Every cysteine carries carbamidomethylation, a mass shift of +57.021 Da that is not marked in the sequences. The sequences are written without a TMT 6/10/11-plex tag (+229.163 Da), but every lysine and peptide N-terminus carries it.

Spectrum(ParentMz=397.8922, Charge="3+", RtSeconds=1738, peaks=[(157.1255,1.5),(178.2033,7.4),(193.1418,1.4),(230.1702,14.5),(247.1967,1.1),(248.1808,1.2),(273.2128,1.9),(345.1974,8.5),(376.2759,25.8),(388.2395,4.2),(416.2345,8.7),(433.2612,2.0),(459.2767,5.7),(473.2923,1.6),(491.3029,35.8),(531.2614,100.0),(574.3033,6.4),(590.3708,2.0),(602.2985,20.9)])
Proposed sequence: DADAVDK [high, 99%]
Modifications: only the fixed ones
Molecular formula: C45[13C]8H88N10[15N]2O18
Error: -0.1 ppm
Organism: Mus musculus
Measured neutral mass: 1190.655 Da
Matched peaks: 531.2614 (b3), 491.3029 (y2), 376.2759 (y1), 602.2985 (b4), 230.1702 (whole tag), 416.2345 (b2), 345.1974 (b1), 574.3033 (a4), 388.2395 (a2), 590.3708 (y3), 473.2923 (y2-18)

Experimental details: organism=Mus musculus. Liver lysed in 8 M urea/TEAB, digested with LysC and trypsin, TMT 10-plex labelled, basic pH reverse-phase fractionation into 24 fractions, each run 2 h on Easy nLC 1200 with Orbitrap Fusion Lumos, HCD MS2. Recorded for this sample: run type: fraction series; material: liver; genotype: Hlcs floxed; time: 24 h fasted; tmt mix: eGFP-injected control and iCre-injected Hlcs liver knockout; fraction: 9. The digesting enzyme was trypsin. For these measurements the instrument was Orbitrap Fusion Lumos and fragmentation was done by HCD.